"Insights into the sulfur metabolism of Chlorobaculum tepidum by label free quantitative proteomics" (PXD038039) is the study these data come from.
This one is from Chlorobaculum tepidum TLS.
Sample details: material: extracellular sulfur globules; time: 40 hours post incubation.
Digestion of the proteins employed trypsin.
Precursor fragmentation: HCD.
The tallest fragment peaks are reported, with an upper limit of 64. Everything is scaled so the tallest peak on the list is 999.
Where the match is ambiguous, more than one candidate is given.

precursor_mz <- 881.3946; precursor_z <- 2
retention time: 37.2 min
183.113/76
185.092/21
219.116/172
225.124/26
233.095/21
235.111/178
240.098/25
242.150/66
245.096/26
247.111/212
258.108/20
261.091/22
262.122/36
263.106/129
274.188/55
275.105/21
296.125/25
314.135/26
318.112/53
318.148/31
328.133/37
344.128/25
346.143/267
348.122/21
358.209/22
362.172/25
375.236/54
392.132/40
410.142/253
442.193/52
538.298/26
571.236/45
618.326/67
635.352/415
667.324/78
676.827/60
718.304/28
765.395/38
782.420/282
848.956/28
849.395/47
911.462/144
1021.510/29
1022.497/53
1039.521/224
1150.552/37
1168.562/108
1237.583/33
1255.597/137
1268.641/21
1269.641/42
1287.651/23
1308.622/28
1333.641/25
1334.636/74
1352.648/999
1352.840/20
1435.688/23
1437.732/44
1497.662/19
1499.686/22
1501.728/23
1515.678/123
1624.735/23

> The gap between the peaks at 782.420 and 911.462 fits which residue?
Spacing 129.042 -> glutamate (E), residue mass 129.043.

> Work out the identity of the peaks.
y2 (274.188) | y3 (375.236) | y4 (538.298) | y5 (635.352) | y6 (782.420) | y7 (911.462) | y8 (1039.521) | y9 (1168.562) | y10 (1255.597) | y11 (1352.648) | y11++ (676.827) | y12 (1515.678) | b2 (247.111) | b3 (410.142) | y3-NH3 (358.209) | y5-NH3 (618.326) | y6-NH3 (765.395) | y8-H2O (1021.510) | y8-NH3 (1022.497) | y9-H2O (1150.552) | y10-H2O (1237.583) | y11-H2O (1334.636) | y12-H2O (1497.662) | b2-CH4SO (183.113) | b3-CH4SO (346.143) | b3-H2O (392.132) | a2 (219.116) | parent-CH4SO++ (849.395) | int PS (185.092) | int M[+31.9898]P-CO (233.095) | int VM[+31.9898]-CO (235.111) | int EQ-H2O (240.098) | int EQ (258.108) | int M[+31.9898]P (261.091) | int VM[+31.9898] (263.106) | int PSE-H2O (296.125) | int PSE (314.135) | int M[+31.9898]PS (348.122) | int PYT (362.172) | int PSEQ (442.193) | int PSEQE (571.236) | int PSEQEF (718.304)

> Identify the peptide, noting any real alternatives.
M[+15.9949]VM[+31.9898]PSEQEFPYTVR - 90%

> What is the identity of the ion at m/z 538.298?
m/z 538.298 = y4; the last 4 residues (YTVR), charge 1+.

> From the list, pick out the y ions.
y2, y3, y4, y5, y6, y7, y8, y9, y10, y11 and y12.